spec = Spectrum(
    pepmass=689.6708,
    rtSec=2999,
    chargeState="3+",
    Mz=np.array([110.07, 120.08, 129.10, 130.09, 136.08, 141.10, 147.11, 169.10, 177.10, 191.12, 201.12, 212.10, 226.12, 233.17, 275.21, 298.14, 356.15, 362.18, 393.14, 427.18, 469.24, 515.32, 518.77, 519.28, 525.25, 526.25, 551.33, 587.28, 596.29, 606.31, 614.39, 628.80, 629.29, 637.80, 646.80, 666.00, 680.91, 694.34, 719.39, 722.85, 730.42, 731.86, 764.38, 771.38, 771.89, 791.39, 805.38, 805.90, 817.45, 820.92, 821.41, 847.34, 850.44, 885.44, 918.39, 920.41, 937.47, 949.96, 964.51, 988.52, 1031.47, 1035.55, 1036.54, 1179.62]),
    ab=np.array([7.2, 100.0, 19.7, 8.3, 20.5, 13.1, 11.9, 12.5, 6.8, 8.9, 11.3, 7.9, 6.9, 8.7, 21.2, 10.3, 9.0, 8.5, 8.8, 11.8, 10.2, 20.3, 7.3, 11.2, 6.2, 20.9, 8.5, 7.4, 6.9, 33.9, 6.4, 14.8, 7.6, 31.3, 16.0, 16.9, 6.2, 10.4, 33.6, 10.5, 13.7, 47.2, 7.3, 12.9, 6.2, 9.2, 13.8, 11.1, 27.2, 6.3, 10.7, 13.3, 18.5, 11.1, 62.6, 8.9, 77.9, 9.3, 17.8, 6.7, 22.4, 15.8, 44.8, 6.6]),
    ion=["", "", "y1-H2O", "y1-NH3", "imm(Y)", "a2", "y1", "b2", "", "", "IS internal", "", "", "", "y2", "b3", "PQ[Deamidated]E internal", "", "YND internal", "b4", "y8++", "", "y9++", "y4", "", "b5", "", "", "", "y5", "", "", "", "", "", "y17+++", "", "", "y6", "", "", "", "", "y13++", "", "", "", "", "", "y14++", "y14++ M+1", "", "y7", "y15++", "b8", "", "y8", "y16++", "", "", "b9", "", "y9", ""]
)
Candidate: APQ[Deamidated]EVYNDIVSMISEDKK, 0.99
Elemental formula: C89H143N21O33S | Calculated monoisotopic mass: 2065.9878 Da | Share of listed intensity explained: 53% | Cleavages seen: 14 of 17 | Source protein: Gastric triacylglycerol lipase (LIPF, P07098) | Residues: 381-398 | Protein's organism: Homo sapiens | Order not fixed by the main ion series: Y6-D8, E15-D16

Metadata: The sample analysed here came from Homo sapiens. Fragmentation by HCD.